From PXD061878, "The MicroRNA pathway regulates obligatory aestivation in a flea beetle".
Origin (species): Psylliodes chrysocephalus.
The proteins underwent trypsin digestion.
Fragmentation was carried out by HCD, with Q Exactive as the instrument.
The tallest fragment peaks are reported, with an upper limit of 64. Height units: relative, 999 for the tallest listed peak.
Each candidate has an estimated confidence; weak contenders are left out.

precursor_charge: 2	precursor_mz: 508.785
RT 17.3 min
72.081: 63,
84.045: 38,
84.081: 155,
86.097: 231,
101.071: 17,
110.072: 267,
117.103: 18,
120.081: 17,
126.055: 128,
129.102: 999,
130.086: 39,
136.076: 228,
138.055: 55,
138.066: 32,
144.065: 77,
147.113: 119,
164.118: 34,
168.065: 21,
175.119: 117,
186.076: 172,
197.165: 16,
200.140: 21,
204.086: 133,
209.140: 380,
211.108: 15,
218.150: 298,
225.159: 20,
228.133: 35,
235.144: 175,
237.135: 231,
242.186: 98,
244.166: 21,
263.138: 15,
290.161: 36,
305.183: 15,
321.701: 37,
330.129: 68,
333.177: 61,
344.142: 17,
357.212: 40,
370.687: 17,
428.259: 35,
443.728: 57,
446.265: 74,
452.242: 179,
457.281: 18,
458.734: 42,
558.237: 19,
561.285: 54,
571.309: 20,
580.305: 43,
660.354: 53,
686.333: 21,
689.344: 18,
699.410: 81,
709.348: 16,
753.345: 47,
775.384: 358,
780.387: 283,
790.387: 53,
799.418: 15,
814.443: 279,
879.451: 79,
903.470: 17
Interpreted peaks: 72.081 imm. V | 84.081 imm. K-NH3 | 86.097 imm. L/I | 129.102 y1-H2O | 130.086 y1-NH3 | 147.113 y1 | 200.140 y2-H2O | 218.150 y2 | 225.159 b2-NH3 | 242.186 b2 | 330.129 internal-DVD | 333.177 y3 | 357.212 b3 | 443.728 y8-NH3++ | 446.265 y4 | 452.242 y8++ | 561.285 y5 | 571.309 b5 | 660.354 y6 | 775.384 y7 | 799.418 b7 | 903.470 y8
Peptide call: LKDVDIDAK (prob. 99%)
Monoisotopic mass: 1015.5550 Da; Backbone bonds with an ion: 8 of 8; Protein: Sex-regulated protein janus-A (PSYICH_LOCUS2201, A0A9P0CJ44); Residues: 15-23; Measured neutral mass: 1015.555 Da; Order taken from the database: none